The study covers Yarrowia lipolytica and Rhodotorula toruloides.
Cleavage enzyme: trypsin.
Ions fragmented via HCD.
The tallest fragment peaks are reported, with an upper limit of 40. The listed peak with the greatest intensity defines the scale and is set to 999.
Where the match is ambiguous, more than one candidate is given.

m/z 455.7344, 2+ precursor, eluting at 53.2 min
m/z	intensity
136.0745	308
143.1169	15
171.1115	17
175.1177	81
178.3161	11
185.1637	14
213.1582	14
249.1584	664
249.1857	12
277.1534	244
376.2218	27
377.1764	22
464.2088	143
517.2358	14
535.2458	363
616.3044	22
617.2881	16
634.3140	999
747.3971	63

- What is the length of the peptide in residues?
  8 residues.

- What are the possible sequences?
  YIVASSDR
How sure: very high

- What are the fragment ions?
  136.0745 → imm(Y)
143.1169 → VA-CO internal
171.1115 → VA internal
175.1177 → y1
185.1637 → IV-CO internal
213.1582 → IV internal
249.1584 → a2
277.1534 → b2
376.2218 → b3
377.1764 → y3
464.2088 → y4
517.2358 → y5-H2O
535.2458 → y5
616.3044 → y6-H2O
617.2881 → y6-NH3
634.3140 → y6
747.3971 → y7